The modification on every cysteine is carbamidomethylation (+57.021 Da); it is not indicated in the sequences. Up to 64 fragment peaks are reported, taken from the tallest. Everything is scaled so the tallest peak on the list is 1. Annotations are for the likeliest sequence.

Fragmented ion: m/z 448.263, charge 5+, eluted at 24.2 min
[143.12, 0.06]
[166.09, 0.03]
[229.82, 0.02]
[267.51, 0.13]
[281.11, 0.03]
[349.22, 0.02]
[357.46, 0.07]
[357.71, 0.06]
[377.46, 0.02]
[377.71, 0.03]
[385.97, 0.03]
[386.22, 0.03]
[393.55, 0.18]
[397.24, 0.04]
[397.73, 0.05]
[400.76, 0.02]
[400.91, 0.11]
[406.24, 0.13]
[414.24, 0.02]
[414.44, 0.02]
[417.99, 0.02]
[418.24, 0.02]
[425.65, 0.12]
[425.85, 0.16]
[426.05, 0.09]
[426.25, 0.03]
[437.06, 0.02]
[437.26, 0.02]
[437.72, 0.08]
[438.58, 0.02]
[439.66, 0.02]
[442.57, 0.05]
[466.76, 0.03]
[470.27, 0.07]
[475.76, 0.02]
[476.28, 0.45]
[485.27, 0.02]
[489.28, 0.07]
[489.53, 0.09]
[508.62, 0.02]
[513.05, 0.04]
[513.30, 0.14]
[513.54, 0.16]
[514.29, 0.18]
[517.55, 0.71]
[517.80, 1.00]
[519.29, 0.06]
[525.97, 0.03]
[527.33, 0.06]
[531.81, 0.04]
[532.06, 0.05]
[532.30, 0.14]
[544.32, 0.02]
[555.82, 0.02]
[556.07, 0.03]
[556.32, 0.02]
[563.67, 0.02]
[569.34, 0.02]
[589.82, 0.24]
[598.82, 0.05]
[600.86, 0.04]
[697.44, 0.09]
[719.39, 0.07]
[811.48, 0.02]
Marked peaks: 400.76 y6 2+, 267.51 y6 3+, 544.32 y9 2+ +TGE, 600.86 y10 2+ +L, 400.91 y10 3+, 476.28 y12 3+ +PE, 514.29 y13 3+ +N, 414.24 y17 5+, 569.34 b5, 697.44 b6 +K, 349.22 b6 2+, 811.48 b7 +N, 406.24 b7 2+, 519.29 b9 2+ +PE, 719.39 b13 2+, 397.24 b7-H2O 2+, 397.73 b7-NH3 2+, 143.12 a2, 527.33 LREK internal, 414.44 y17 5+ M+1
Top candidate: GILREKNPELTGERRRTVL 90%
Elemental formula: C95H169N33O29; Monoisotopic mass: 2236.2764 Da; Matched intensity: 28%; Cleavages seen: 7 of 18; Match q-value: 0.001; Source protein: Eukaryotic translation initiation factor 2 subunit beta (CHLRE_12g531550v5, A0A2K3D4U8); Residues: 130-148; Residues whose order the peaks leave open: G1-I2, L3-E5, P8-E9, T11-E13, R14-L19

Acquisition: The material is from Chlamydomonas reinhardtii. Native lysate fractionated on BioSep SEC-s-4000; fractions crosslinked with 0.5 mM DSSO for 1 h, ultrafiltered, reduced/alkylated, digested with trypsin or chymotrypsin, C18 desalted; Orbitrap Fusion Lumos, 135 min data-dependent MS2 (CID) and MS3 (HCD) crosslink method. The sample: run type: fraction series; strain: UTEX 90; material: whole-cell native extract; treatment: DSSO crosslinking (0.5 mM, 1 hour); extract: size exclusion chromatography fraction of native extract; fraction: SEC fraction 15. Enzyme used for proteolysis: chymotrypsin. MS2 spectra: CID, acquired on Orbitrap Fusion Lumos.